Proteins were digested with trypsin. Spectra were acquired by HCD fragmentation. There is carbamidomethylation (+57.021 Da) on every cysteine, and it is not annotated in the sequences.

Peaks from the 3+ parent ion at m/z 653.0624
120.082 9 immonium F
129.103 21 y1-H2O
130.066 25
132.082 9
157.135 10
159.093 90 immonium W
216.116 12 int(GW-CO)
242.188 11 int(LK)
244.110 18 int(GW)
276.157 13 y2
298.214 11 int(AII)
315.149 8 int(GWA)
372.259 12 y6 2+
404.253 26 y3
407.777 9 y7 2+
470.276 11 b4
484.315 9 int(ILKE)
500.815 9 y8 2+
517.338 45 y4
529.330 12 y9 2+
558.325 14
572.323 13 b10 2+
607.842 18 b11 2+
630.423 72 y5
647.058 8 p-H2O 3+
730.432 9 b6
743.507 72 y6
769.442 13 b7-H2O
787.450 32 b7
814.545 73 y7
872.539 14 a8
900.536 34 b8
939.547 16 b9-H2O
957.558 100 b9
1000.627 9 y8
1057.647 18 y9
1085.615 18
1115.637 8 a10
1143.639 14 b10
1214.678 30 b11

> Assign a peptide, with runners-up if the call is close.
1. EALRIFGLGWAIILKEK | 99%